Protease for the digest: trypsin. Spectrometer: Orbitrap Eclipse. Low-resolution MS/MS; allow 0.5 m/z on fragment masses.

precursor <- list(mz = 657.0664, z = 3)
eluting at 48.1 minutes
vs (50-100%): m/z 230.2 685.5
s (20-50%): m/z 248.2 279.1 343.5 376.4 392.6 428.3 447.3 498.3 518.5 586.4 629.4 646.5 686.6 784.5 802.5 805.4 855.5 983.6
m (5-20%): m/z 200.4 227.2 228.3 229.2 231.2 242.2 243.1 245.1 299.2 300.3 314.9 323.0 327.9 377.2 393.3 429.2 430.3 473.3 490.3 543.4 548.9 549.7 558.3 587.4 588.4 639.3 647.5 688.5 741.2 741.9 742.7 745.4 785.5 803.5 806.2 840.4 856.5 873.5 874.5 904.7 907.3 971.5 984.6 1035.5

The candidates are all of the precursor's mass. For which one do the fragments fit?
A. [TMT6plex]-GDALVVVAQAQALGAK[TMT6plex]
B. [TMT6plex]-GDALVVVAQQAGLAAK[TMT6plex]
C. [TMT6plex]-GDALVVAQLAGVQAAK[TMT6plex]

C
Matched b and y ions stand at 8 for A, 9 for B and 14 for C.

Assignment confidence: 0.99
Interpreted peaks: 376.4 is y_1 +K[TMT6plex]; 447.3 is y_2 +A; 518.5 is y_3 +A; 646.5 is y_4 +Q; 745.4 is y_5 +V; 802.5 is y_6 +G; 873.5 is y_7 +A; 473.3 is b_3 +[TMT6plex]-GDA; 586.4 is b_4 +L; 685.5 is b_5 +V; 855.5 is b_7 +VA; 983.6 is b_8 +Q; 548.9 is b_9^2 +L; 629.4 is y_4-NH3; 784.5 is b_6 or y_14^2; 377.2 is y_1 13C; 587.4 is b_4 13C; 647.5 is y_4 13C; 686.6 is b_5 13C; 874.5 is y_7 13C; 984.6 is b_8 13C